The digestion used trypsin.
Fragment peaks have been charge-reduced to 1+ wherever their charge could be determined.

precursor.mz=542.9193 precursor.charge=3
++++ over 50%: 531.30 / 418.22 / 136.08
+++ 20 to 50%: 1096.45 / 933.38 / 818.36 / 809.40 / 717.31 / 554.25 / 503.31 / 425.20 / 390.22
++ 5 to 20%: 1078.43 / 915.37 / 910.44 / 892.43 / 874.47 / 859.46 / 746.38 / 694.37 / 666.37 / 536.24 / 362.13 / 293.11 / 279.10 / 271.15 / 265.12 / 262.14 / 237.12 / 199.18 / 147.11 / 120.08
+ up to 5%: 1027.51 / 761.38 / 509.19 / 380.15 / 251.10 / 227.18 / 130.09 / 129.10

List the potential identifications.
RNFIYDTYEYDK
Est. probability: 0.99
Close rivals: n/a

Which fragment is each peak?
120.08 is F immonium, 129.10 is y1-H2O, 130.09 is y1-NH3, 136.08 is Y immonium, 147.11 is y1, 237.12 is int(TY-CO), 251.10 is int(YD-CO), 262.14 is y2, 265.12 is int(TY), 271.15 is b2, 279.10 is int(YD), 293.11 is int(YE), 362.13 is int(YDT-H2O), 380.15 is int(YDT), 390.22 is a3, 418.22 is b3, 425.20 is y3, 503.31 is a4, 509.19 is int(DTYE), 531.30 is b4, 536.24 is y4-H2O, 554.25 is y4, 666.37 is a5, 694.37 is b5, 717.31 is y5, 809.40 is b6, 818.36 is y6, 892.43 is b7-H2O, 910.44 is b7, 915.37 is y7-H2O, 933.38 is y7, 1078.43 is y8-H2O, 1096.45 is y8